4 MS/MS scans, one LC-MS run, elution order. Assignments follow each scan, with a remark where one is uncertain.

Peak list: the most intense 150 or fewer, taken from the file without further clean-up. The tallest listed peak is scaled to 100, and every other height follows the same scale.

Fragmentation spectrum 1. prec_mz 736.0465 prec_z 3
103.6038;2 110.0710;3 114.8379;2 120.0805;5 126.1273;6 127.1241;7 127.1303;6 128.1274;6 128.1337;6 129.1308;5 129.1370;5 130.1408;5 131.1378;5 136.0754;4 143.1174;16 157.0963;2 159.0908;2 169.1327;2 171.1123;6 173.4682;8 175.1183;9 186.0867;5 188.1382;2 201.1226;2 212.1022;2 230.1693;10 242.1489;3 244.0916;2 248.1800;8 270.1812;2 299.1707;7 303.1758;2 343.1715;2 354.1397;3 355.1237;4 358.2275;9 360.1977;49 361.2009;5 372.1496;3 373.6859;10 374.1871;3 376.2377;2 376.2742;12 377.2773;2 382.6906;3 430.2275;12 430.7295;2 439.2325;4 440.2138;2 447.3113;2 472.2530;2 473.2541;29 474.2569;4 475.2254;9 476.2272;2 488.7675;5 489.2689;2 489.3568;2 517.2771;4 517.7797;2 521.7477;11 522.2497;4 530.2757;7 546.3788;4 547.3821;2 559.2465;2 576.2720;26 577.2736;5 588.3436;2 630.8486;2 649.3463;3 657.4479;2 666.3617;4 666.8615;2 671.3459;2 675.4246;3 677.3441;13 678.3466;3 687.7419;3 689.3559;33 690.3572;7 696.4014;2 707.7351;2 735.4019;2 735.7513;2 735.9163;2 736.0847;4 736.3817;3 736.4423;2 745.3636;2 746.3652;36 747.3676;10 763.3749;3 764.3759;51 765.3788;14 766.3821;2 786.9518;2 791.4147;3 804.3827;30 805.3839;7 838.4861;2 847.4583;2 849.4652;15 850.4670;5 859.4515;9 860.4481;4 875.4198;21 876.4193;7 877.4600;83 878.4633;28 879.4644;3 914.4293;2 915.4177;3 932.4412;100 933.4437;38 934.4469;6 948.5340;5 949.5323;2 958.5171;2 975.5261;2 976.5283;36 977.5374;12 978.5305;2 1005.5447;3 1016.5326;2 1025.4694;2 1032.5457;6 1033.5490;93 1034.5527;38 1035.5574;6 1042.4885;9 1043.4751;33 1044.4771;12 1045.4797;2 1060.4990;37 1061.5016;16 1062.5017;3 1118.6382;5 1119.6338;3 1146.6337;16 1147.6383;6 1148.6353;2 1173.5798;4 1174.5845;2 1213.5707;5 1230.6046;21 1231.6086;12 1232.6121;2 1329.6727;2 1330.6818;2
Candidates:
- [TMT6plex]-QN[Deamidated]GFSLVGIQGADITDGQR	near certain, 99%
Fragment annotation:
- y1+, 175.1183
- y2+, 303.1758
- y3+, 360.1977
- y4+, 475.2254
- y5+, 576.2720
- y6+, 689.3559
- y7+, 804.3827
- y8+, 875.4198
- y9+, 932.4412
- y10+, 1060.4990
- y11+, 1173.5798
- y12+, 1230.6046
- y13+, 1329.6727
- b1+, 358.2275
- b2+, 473.2541
- b3+, 530.2757
- b4+, 677.3441
- b5+, 764.3759
- b6+, 877.4600
- b7+, 976.5283
- b8+, 1033.5490
- b9+, 1146.6337
- y3-NH3+, 343.1715
- y5-NH3+, 559.2465
- y6-H2O+, 671.3459
- y9-H2O+, 914.4293
- y9-NH3+, 915.4177
- y10-H2O+, 1042.4885
- y10-NH3+, 1043.4751
- y10-H2O++, 521.7477
- y12-NH3+, 1213.5707
- b5-H2O+, 746.3652
- b6-H2O+, 859.4515
- b7-H2O+, 958.5171
- a4+, 649.3463
- a5+, 736.3817
- a6+, 849.4652
- a7+, 948.5340
- a9+, 1118.6382
- int. GI-CO, 143.1174
- int. VG, 157.0963
- int. GI, 171.1123
- int. QG, 186.0867
- int. SL, 201.1226
- int. IQ, 242.1489
- int. GAD, 244.0916
- int. LVG, 270.1812
- int. GIQ, 299.1707
- int. QGAD, 372.1496
- F immonium, 120.0805
- whole tag, 230.1693
- reporter, 126.1273
- reporter, 127.1241
- reporter, 127.1303
- reporter, 128.1274
- reporter, 128.1337
- reporter, 129.1308
- reporter, 129.1370
- reporter, 130.1408
- reporter, 131.1378
- y3+ iso1, 361.2009
- b2+ iso1, 474.2569
- y4+ iso1, 476.2272
- y10-H2O++ iso1, 522.2497
- y5+ iso1, 577.2736
- b4+ iso1, 678.3466
- y6+ iso1, 690.3572
- b5-H2O+ iso1, 747.3676
- b5+ iso1, 765.3788
- b5+ iso2, 766.3821
- y7+ iso1, 805.3839
- a6+ iso1, 850.4670
- b6-H2O+ iso1, 860.4481
- y8+ iso1, 876.4193
- b6+ iso1, 878.4633
- b6+ iso2, 879.4644
- y9+ iso1, 933.4437
- y9+ iso2, 934.4469
- a7+ iso1, 949.5323
- b7+ iso1, 977.5374
- b8+ iso1, 1034.5527
- b8+ iso2, 1035.5574
- y10-NH3+ iso1, 1044.4771
- y10-NH3+ iso2, 1045.4797
- y10+ iso1, 1061.5016
- y10+ iso2, 1062.5017
- a9+ iso1, 1119.6338
- b9+ iso1, 1147.6383
- b9+ iso2, 1148.6353
- y11+ iso1, 1174.5845
- y12+ iso1, 1231.6086
- y12+ iso2, 1232.6121
- y13+ iso1, 1330.6818

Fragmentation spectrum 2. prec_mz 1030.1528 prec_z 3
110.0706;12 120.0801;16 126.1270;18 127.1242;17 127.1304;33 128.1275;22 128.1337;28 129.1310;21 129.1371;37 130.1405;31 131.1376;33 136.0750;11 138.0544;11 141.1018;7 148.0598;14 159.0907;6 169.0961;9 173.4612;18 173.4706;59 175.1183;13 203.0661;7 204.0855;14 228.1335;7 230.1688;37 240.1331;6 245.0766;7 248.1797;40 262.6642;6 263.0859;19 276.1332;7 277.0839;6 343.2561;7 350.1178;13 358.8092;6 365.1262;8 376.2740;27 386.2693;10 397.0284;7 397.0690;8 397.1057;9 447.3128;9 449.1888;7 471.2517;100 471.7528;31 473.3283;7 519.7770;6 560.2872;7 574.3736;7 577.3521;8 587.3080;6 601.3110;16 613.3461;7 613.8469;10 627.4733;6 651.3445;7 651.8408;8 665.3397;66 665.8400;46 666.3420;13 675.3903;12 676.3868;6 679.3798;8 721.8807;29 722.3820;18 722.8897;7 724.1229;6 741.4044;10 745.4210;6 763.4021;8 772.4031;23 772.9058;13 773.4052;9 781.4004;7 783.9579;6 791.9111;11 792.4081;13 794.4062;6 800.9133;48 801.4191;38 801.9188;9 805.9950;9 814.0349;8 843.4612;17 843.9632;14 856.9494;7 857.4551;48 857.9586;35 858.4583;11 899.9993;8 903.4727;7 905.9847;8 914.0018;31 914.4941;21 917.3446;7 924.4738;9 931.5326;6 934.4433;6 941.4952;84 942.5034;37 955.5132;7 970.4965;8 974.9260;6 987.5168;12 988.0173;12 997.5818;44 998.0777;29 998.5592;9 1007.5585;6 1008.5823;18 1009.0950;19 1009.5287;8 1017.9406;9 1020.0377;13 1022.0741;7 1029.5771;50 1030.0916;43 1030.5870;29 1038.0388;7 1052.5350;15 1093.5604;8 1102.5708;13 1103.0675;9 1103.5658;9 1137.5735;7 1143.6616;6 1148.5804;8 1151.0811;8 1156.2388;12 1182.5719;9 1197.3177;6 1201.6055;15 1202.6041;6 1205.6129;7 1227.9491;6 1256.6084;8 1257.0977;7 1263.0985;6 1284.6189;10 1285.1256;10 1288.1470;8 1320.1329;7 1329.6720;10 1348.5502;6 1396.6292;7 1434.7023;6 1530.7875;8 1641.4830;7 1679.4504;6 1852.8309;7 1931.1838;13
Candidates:
- [TMT6plex]-RPASNADPYQITGIIM[Oxidation]ETC[Carbamidomethyl]FGAVSDE picked at isotope +1	near certain, 99%
Fragment annotation:
- y1+, 148.0598
- y2+, 263.0859
- y3+, 350.1178
- y4+, 449.1888
- b1+, 386.2693
- b7+, 941.4952
- b7++, 471.2517
- b8++, 519.7770
- b9+, 1201.6055
- b9++, 601.3110
- b10+, 1329.6720
- b10++, 665.3397
- b11++, 721.8807
- b12++, 772.4031
- b13++, 800.9133
- b14++, 857.4551
- b15++, 914.0018
- b16++, 987.5168
- b19++, 1182.5719
- b21++, 1284.6189
- b22++, 1320.1329
- y2-H2O+, 245.0766
- b7-NH3+, 924.4738
- b12-H2O++, 763.4021
- b13-H2O++, 791.9111
- b13-NH3++, 792.4081
- b18-H2O++, 1093.5604
- int. PA-CO, 141.1018
- int. PA, 169.0961
- int. SD, 203.0661
- int. GAV, 228.1335
- int. FGA, 276.1332
- int. M[Oxidation]E, 277.0839
- int. C[Carbamidomethyl]FG, 365.1262
- F immonium, 120.0801
- Y immonium, 136.0750
- whole tag, 230.1688
- reporter, 126.1270
- reporter, 127.1242
- reporter, 127.1304
- reporter, 128.1275
- reporter, 128.1337
- reporter, 129.1310
- reporter, 129.1371
- reporter, 130.1405
- reporter, 131.1376
- b7++ iso1, 471.7528
- b10++ iso1, 665.8400
- b10++ iso2, 666.3420
- b11++ iso1, 722.3820
- b11++ iso2, 722.8897
- b12++ iso1, 772.9058
- b12++ iso2, 773.4052
- b13++ iso1, 801.4191
- b13++ iso2, 801.9188
- b14++ iso1, 857.9586
- b14++ iso2, 858.4583
- b7+ iso1, 942.5034
- b16++ iso1, 988.0173
- b9+ iso1, 1202.6041
- b21++ iso1, 1285.1256

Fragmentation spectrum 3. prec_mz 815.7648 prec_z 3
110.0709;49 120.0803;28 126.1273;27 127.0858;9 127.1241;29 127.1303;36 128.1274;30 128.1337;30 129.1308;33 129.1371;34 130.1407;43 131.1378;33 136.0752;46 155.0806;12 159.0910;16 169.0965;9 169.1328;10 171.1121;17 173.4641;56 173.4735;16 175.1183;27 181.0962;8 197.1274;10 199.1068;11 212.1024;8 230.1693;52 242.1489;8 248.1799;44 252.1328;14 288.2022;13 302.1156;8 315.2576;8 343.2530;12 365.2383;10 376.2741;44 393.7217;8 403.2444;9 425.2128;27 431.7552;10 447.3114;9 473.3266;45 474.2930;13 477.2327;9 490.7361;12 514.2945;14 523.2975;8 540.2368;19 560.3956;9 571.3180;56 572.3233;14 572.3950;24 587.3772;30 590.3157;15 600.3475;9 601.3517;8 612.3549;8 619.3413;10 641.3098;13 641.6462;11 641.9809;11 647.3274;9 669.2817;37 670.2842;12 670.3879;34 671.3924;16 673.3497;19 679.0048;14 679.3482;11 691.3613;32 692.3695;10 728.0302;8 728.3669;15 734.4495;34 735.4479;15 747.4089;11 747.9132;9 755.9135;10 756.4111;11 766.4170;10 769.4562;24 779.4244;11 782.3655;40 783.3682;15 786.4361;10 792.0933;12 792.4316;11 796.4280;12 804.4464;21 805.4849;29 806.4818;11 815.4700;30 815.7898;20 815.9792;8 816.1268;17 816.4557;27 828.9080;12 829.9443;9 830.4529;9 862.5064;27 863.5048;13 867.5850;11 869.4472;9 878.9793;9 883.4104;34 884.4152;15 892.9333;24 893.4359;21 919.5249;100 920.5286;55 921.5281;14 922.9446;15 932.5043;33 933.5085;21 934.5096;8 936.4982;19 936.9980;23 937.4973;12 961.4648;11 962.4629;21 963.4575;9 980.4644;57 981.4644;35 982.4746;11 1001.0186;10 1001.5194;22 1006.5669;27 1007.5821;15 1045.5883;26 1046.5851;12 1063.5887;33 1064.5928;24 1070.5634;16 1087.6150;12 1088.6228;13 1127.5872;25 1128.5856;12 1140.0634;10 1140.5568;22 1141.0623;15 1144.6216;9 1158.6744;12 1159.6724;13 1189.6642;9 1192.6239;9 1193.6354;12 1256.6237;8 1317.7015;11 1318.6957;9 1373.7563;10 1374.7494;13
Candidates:
- [TMT6plex]-IMLFAGGPATEGPGM[Oxidation]VVGPELR picked at isotope +1	near certain, 98%
Fragment annotation:
- y1+, 175.1183
- y2+, 288.2022
- y4+, 514.2945
- y5+, 571.3180
- y6+, 670.3879
- y7+, 769.4562
- y10+, 1070.5634
- y11+, 1127.5872
- y12+, 1256.6237
- y13++, 679.3482
- b1+, 343.2530
- b2+, 474.2930
- b3+, 587.3772
- b4+, 734.4495
- b5+, 805.4849
- b6+, 862.5064
- b7+, 919.5249
- b9+, 1087.6150
- b11+, 1317.7015
- y10-CH4SO+, 1006.5669
- y11-CH4SO+, 1063.5887
- y12-CH4SO+, 1192.6239
- a1+, 315.2576
- int. GGP, 212.1024
- int. PGM[Oxidation], 302.1156
- F immonium, 120.0803
- whole tag, 230.1693
- reporter, 126.1273
- reporter, 127.1241
- reporter, 127.1303
- reporter, 128.1274
- reporter, 128.1337
- reporter, 129.1308
- reporter, 129.1371
- reporter, 130.1407
- reporter, 131.1378
- y5+ iso1, 572.3233
- y6+ iso1, 671.3924
- b4+ iso1, 735.4479
- b5+ iso1, 806.4818
- b6+ iso1, 863.5048
- b7+ iso1, 920.5286
- b7+ iso2, 921.5281
- y11-CH4SO+ iso1, 1064.5928
- b9+ iso1, 1088.6228
- y11+ iso1, 1128.5856
- y12-CH4SO+ iso1, 1193.6354
- b11+ iso1, 1318.6957

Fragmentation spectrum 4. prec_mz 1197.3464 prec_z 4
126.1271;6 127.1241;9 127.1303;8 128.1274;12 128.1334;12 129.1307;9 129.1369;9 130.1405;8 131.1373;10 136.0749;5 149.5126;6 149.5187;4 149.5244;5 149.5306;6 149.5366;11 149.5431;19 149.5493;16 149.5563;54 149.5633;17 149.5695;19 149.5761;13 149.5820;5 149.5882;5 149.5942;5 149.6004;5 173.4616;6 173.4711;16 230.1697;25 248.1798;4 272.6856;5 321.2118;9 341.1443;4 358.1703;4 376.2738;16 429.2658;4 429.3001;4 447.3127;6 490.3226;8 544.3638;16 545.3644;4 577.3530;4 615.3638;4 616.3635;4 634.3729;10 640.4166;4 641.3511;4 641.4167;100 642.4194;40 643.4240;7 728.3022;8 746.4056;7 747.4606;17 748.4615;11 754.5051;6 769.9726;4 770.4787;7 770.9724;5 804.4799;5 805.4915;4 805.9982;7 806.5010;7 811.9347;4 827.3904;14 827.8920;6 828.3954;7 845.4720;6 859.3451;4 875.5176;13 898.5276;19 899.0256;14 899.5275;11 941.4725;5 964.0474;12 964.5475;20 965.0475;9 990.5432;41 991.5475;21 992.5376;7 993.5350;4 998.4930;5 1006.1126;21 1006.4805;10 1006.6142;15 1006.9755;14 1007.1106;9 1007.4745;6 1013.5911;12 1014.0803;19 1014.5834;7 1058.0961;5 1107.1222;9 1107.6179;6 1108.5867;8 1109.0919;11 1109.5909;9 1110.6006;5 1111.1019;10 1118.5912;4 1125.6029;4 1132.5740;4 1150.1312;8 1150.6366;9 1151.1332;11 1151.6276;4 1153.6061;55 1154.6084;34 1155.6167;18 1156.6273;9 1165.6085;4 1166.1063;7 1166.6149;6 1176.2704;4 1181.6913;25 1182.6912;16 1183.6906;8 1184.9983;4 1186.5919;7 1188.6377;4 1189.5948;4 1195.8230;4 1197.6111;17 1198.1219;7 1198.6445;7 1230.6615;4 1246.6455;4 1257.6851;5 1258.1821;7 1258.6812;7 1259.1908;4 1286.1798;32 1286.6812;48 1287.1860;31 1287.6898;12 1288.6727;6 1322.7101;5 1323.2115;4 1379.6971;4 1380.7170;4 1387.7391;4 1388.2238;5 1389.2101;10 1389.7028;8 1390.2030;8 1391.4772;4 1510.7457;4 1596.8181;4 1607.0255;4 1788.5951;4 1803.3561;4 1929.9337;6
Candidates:
- [TMT6plex]-FISGIGADYPENC[Carbamidomethyl]LNMMESQSWVMGEAK[TMT6plex]PGC[Carbamidomethyl]LLPPAK[TMT6plex] picked at isotope +1	toss-up, 45%
- [TMT6plex]-FISGIGADYPENC[Carbamidomethyl]LN[Deamidated]MMESQSWVMGEAK[TMT6plex]PGC[Carbamidomethyl]LLPPAK[TMT6plex]	toss-up, 40%
- [TMT6plex]-FISGIGADYPENC[Carbamidomethyl]LNMMESQ[Deamidated]SWVMGEAK[TMT6plex]PGC[Carbamidomethyl]LLPPAK[TMT6plex]	long shot, 10%
Fragment annotation for the leading candidate:
- y1+, 376.2738
- y2+, 447.3127
- y3+, 544.3638
- y3++, 272.6856
- y4+, 641.4167
- y4++, 321.2118
- y5+, 754.5051
- y9+, 1181.6913
- y10++, 769.9726
- y13++, 898.5276
- y14++, 964.0474
- y15++, 1013.5911
- y17++, 1150.1312
- y19++, 1257.6851
- y21++, 1387.7391
- b2+, 490.3226
- b3+, 577.3530
- b4+, 634.3729
- b5+, 747.4606
- b6+, 804.4799
- b7+, 875.5176
- b8+, 990.5432
- b9+, 1153.6061
- b11+, 1379.6971
- y2-H2O+, 429.3001
- b4-H2O+, 616.3635
- int. PEN, 341.1443
- int. GEAK[TMT6plex], 615.3638
- int. PENC[Carbamidomethyl]LN, 728.3022
- Y immonium, 136.0749
- whole tag, 230.1697
- reporter, 126.1271
- reporter, 127.1241
- reporter, 127.1303
- reporter, 128.1274
- reporter, 128.1334
- reporter, 129.1307
- reporter, 129.1369
- reporter, 130.1405
- reporter, 131.1373
- y3+ iso1, 545.3644
- y4+ iso1, 642.4194
- y4+ iso2, 643.4240
- b5+ iso1, 748.4615
- y10++ iso1, 770.4787
- y13++ iso1, 899.0256
- y13++ iso2, 899.5275
- y14++ iso1, 964.5475
- y14++ iso2, 965.0475
- b8+ iso1, 991.5475
- y17++ iso1, 1150.6366
- y17++ iso2, 1151.1332
- y17++ iso3, 1151.6276
- b9+ iso1, 1154.6084
- b9+ iso2, 1155.6167
- b9+ iso3, 1156.6273
- y9+ iso1, 1182.6912
- y9+ iso2, 1183.6906
- y19++ iso1, 1258.1821
- y19++ iso2, 1258.6812
- y19++ iso3, 1259.1908

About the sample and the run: Sample: Thermochaetoides thermophila. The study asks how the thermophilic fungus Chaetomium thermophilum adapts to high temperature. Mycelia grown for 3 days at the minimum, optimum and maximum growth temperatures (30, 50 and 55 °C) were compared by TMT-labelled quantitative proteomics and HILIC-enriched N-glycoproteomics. Sample conditions: strain: CGMCC 3.17990; material: mycelium; medium: CCM medium; time: 3 days growth; temperature: 30, 50 and 55 °C mixed in one TMT set; fraction: 14. Proteolytic enzyme: trypsin. Which instrument and fragmentation? Q Exactive Plus and HCD.